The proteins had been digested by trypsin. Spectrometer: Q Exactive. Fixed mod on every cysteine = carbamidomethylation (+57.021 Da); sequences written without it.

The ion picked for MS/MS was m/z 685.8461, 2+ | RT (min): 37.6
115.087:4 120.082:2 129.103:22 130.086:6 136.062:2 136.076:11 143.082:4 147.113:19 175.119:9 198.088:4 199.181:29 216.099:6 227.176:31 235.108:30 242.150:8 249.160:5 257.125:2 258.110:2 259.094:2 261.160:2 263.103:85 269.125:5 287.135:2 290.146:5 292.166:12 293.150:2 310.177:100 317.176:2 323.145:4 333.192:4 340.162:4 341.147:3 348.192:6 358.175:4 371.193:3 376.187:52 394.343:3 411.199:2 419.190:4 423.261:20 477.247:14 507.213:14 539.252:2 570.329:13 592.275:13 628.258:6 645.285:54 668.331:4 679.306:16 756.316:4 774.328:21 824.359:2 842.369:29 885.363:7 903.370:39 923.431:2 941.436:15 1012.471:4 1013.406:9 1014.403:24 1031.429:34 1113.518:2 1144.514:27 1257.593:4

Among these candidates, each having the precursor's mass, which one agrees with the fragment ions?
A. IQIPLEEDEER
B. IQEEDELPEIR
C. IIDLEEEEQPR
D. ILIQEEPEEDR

D fits best. For the b and y ions, the match counts are 3 for A, 4 for B, 4 for C and 11 for D.

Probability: 0.99
Peak identities:
y1	175.12
a2	199.18
b2	227.18
y2	290.15
y5 2+	323.15
int IQE	371.19
y3	419.19
y8-H2O 2+	507.21
y5-NH3	628.26
y5	645.29
y6-H2O	756.32
y6	774.33
y7-H2O	885.36
y7	903.37
y8-NH3	1014.40
y8	1031.43
y9	1144.51
y10	1257.59